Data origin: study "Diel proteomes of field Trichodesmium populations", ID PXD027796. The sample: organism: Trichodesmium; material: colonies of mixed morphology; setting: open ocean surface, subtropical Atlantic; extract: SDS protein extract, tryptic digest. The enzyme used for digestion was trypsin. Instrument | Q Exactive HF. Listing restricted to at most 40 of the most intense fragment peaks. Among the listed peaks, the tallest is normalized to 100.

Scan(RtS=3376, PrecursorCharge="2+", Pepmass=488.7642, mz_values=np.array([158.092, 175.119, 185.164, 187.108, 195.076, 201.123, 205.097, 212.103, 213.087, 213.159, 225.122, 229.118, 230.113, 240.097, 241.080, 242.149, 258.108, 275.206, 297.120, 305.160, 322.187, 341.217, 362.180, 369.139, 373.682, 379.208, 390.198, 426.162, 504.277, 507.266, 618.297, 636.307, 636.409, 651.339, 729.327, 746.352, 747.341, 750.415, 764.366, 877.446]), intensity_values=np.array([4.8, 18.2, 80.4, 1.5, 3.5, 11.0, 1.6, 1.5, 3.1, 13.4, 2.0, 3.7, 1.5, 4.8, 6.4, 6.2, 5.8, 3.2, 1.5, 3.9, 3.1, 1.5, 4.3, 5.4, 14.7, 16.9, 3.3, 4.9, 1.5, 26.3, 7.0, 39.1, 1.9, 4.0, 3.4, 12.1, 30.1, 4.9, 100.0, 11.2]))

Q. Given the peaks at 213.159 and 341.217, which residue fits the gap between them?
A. That is a gap of 128.058, so it matches glutamine (Q) (residue mass 128.059).

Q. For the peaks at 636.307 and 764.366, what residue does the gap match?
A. The distance between the peaks is 128.059, which fits the residue mass of glutamine (Q), 128.059.

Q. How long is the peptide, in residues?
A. The peptide is 8 residues long.

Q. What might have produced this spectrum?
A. VIQEQGFR
Match confidence: 0.99

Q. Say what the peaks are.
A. y1-NH3 = 158.092, y1 = 175.119, a2 = 185.164, internal-GF = 205.097, b2 = 213.159, internal-QE-CO = 230.113, internal-QE-H2O = 240.097, internal-IQ = 242.149, internal-QE = 258.108, y2-NH3 = 305.160, y2 = 322.187, b3 = 341.217, y3-NH3 = 362.180, y6-H2O++ = 373.682, y3 = 379.208, y4 = 507.266, y5-H2O = 618.297, y5 = 636.307, y6-H2O = 746.352, y6-NH3 = 747.341, y6 = 764.366, y7 = 877.446